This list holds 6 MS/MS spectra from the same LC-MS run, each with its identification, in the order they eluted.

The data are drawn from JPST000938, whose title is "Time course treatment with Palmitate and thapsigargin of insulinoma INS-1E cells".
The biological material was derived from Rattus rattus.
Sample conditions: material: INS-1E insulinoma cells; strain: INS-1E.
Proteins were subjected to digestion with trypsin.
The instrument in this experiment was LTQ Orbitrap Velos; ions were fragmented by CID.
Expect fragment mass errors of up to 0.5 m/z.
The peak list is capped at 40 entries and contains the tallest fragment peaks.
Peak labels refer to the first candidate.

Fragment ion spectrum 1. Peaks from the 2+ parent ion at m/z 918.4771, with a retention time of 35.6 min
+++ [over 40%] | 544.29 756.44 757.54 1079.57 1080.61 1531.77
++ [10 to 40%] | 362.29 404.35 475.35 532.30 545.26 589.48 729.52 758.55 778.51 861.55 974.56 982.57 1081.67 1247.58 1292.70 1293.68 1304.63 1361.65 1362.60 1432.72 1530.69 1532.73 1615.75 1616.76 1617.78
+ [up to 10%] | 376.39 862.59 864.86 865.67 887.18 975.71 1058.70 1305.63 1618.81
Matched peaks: 544.29 y5, 756.44 y7, 982.57 y9, 1079.57 y10, 1247.58 y12, 1304.63 y13, 1361.65 y14, 362.29 b1, 475.35 b2, 532.30 b3, 589.48 b4, 757.54 b6, 1292.70 b11, 729.52 a6, 545.26 y5 13C, 758.55 b6 13C, 1293.68 b11 13C, 1305.63 y13 13C, 1362.60 y14 13C
Candidate peptides:
1) (itraq8)-GLGGPAPPEPDSGPQR [0.99]
Formula: C72[13C]7H126N23[15N]O26; Backbone bonds with an ion: 8 of 15; Order taken from the database: P5-A6, P8-E9, P10-D11, S12-R16

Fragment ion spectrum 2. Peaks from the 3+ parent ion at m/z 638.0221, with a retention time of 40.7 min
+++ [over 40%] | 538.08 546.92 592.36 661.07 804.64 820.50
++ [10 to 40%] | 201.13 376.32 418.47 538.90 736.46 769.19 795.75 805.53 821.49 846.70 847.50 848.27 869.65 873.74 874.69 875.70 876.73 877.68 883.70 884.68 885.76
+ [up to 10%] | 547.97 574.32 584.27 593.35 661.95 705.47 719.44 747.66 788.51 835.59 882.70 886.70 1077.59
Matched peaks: 736.46 y3, 835.59 y4, 418.47 y4^2, 546.92 y6^2, 661.07 y8^2, 769.19 y10^2, 376.32 b1, 592.36 b3, 705.47 b4, 820.50 b5, 1077.59 b7, 804.64 b9^2, 869.65 b10^2, 719.44 y3-NH3, 538.08 y6-H2O^2, 574.32 b3-H2O, 593.35 b3 13C, 821.49 b5 13C
Candidate peptides:
1) (itraq8)-ATDLDQEVK(itraq8)ER [0.99]
Formula: C67[13C]14H138N22[15N]2O28; Backbone bonds with an ion: 8 of 10; Order taken from the database: T2-D3, Q6-E7

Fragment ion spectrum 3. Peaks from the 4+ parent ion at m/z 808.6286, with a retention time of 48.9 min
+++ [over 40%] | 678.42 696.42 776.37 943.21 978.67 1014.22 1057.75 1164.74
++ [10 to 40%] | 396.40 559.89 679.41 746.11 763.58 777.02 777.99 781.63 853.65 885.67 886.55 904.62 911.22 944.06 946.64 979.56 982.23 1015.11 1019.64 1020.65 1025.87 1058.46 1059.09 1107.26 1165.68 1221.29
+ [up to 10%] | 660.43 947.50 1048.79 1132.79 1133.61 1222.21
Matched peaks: 885.67 y14^2, 943.21 y15^2, 978.67 y16^2, 1014.22 y17^2, 1057.75 y18^2, 1107.26 y19^2, 1164.74 y20^2, 777.02 y20^3, 1221.29 y21^2, 678.42 b4, 396.40 b5^2, 904.62 b6, 1019.64 b7, 660.43 b4-H2O, 763.58 a5, 679.41 b4 13C, 1020.65 b7 13C
Candidate peptides:
1) (itraq8)-TASNIIDVSAADSQGM(ox)EQHEYM(ox)DRAR [0.90]
Formula: C124[13C]7H211N40[15N]O50S2; Backbone bonds with an ion: 9 of 25; Order taken from the database: T1-N4, S13-R26

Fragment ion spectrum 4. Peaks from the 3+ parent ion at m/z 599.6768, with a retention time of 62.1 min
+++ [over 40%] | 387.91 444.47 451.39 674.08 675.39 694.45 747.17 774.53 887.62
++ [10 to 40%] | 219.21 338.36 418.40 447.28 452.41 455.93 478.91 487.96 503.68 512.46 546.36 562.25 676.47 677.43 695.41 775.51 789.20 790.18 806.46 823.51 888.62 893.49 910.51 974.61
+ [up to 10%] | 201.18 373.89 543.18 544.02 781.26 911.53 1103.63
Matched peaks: 451.39 y1, 694.45 y3, 823.51 y4, 910.51 y5, 455.93 y5^2, 512.46 y6^2, 418.40 b1, 546.36 b2, 675.39 b3, 338.36 b3^2, 774.53 b4, 387.91 b4^2, 887.62 b5, 444.47 b5^2, 974.61 b6, 487.96 b6^2, 1103.63 b7, 674.08 b9^2, 677.43 y3-NH3, 806.46 y4-NH3, 893.49 y5-NH3, 478.91 b6-H2O^2, 562.25 y7^2 or y2-H2O, 452.41 y1 13C, 695.41 y3 13C, 775.51 b4 13C, 888.62 b5 13C, 911.53 y5 13C
Candidate peptides:
1) (itraq8)-LQEVLSENEK(itraq8) [0.99]
Formula: C64[13C]14H133N19[15N]2O26; Backbone bonds with an ion: 8 of 9; Order taken from the database: N8-E9

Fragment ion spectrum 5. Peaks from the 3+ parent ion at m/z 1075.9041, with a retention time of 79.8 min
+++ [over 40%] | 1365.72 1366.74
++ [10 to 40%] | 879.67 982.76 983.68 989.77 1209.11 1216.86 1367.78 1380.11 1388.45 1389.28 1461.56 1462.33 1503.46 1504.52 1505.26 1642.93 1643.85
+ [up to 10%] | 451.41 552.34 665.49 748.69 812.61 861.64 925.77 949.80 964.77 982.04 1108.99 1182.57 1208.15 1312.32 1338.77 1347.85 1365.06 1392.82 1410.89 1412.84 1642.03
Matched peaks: 451.41 y1, 552.34 y2, 665.49 y3, 812.61 y4, 925.77 y5, 982.76 y6, 1216.86 y8, 1410.89 y23^2, 1365.72 b10, 1388.45 b23^2, 964.77 y6-H2O, 1347.85 b10-H2O, 983.68 y6 13C, 1366.74 b10 13C
Candidate peptides:
1) (itraq8)-TVDGM(ox)QQEGVPYTGILYAGIM(ox)LTK(itraq8) [0.90]
Formula: C129[13C]14H233N33[15N]2O44S2; Backbone bonds with an ion: 9 of 23; Order taken from the database: V2-V10, P11-L16, Y17-A18

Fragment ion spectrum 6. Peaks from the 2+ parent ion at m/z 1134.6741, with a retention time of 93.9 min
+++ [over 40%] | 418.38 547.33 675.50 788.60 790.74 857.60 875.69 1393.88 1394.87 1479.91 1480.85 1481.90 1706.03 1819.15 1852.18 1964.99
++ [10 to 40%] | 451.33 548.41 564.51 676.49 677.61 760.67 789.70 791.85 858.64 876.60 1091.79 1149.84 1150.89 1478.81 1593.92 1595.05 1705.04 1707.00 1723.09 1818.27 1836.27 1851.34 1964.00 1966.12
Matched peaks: 451.33 y1, 564.51 y2, 790.74 y4, 1149.84 y7, 1393.88 y9, 1480.85 y10, 1593.92 y11, 1851.34 y13, 418.38 b1, 547.33 b2, 675.50 b3, 788.60 b4, 875.69 b5, 1478.81 b10, 1705.04 b12, 1818.27 b13, 857.60 b5-H2O, 760.67 a4, 1091.79 a7, 548.41 b2 13C, 676.49 b3 13C, 789.70 b4 13C, 791.85 y4 13C, 876.60 b5 13C, 1150.89 y7 13C, 1394.87 y9 13C, 1481.90 y10 13C, 1595.05 y11 13C
Candidate peptides:
1) (itraq8)-IEQLSPFPFDLLLK(itraq8) [0.99]
Formula: C95[13C]14H174N22[15N]2O27; Backbone bonds with an ion: 9 of 13; Order taken from the database: P6-F7, P8-D10